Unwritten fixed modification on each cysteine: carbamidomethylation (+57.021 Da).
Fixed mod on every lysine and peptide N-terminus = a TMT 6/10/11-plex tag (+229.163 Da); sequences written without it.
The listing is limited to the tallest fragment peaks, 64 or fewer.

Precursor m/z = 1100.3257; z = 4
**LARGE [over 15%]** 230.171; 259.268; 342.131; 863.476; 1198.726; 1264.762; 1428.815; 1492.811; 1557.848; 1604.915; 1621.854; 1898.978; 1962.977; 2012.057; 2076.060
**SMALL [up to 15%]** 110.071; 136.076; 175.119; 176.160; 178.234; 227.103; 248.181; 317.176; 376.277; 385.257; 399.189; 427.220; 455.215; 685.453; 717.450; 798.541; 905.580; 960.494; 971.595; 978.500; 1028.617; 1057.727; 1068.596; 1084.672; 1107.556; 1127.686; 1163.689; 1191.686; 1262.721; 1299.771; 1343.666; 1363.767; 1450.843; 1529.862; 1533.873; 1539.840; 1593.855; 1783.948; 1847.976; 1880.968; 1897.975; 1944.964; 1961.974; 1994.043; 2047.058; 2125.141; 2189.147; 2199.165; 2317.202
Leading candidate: TAM[Oxidation]KEGVATEEPEDIIQAVQDAM[Oxidation]WYPVYKPIR
How sure: firm, 99%
Next best: nothing close
Modifications: oxidation on M3 and oxidation on M23
Precursor error: -3.6 ppm
Share of listed intensity explained: 75%
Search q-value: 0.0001
Stretches of unproven order: T1-V7, P12-D14, A18-Q20, D21-M23, Y25-V27, Y28-K29, P30-I31
What each peak is: 1898.98 = b(14)-CH4SO+, 1962.98 = b(14)+, 1557.85 = b(11)-CH4SO+, 1621.85 = b(11)+, 1428.82 = b(10)-CH4SO+, 1264.76 = y(8)+, 230.17 = whole tag, 2076.06 = b(15)+, 2012.06 = b(15)-CH4SO+, 342.13 = int PED, 1492.81 = b(10)+, 1604.92 = y(11)-CH4SO+, 1198.73 = b(8)-CH4SO+, 2125.14 = b(16)-CH4SO+, 1299.77 = b(9)-CH4SO+, 1783.95 = y(12)+, 385.26 = y(3)+, 1127.69 = b(7)-CH4SO+, 1450.84 = y(9)+, 2189.15 = b(16)+, 455.22 = int PEDI, 1262.72 = b(8)+, 1944.96 = b(14)-H2O+, 1084.67 = y(7)-NH3+, 175.12 = y(1)+, 2317.20 = b(17)+, 1028.62 = b(6)-CH4SO+, 905.58 = y(5)+, 1363.77 = b(9)+, 1163.69 = a(7)+, 1191.69 = b(7)+, 1593.86 = a(11)+, 717.45 = int PVYK, 1994.04 = y(14)-NH3+, 971.60 = b(5)-CH4SO+, 1533.87 = y(10)-CH4SO+, 2047.06 = b(30)-H2O++, 136.08 = Imm-Y

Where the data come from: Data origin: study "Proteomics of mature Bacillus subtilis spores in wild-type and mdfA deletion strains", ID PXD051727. The sample was obtained from Bacillus subtilis PY79. The study asks how metabolic differentiation during sporulation, which depends on the mdfA (yjbA) gene, affects the proteome of mature Bacillus subtilis spores. Wild-type and mdfA deletion spores were labelled with two TMT10plex tags (129C and 130N), combined, and split into eight high-pH reversed-phase fractions. Spores lysed in 8 M urea, reduced with TCEP, alkylated with chloroacetamide, digested with LysC and trypsin, C18 desalted, TMT10plex labelled, high-pH reversed-phase fractionated into 8 fractions; nano-UPLC C18 with Orbitrap Fusion Lumos HCD data-dependent acquisition. Sample conditions: strain: PY79; material: mature spores; extract: high pH reversed-phase peptide fraction; fraction: 5. enzyme=trypsin.